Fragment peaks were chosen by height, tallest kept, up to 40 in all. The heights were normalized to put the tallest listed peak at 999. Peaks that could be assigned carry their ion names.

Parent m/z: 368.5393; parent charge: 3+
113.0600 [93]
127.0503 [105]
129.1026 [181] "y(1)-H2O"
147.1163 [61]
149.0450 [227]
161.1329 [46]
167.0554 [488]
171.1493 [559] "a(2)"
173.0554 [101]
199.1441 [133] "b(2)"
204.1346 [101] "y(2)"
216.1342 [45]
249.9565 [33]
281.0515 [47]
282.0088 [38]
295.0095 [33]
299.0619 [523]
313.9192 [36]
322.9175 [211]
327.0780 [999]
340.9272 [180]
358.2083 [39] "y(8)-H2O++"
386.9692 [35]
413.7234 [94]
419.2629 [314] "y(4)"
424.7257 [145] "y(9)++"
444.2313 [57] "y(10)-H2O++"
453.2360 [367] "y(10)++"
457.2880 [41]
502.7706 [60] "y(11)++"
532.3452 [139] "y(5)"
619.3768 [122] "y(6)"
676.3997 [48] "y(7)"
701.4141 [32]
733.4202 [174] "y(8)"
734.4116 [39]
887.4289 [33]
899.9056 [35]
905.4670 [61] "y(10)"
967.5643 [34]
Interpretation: VVGDGGSISKGK
How sure: 99%
Bonds covered: 9 of 11
Protein: Tubulin epsilon chain (TUBE1, Q9UJT0)
Position in protein: 52-63
Species: Homo sapiens
Precursor neutral mass: 1102.596 Da
Order not fixed by the main ion series: S9-K10, G11-K12

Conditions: Sample organism: Homo sapiens. The protein sample was treated with trypsin for digestion. Fragmentation technique: HCD.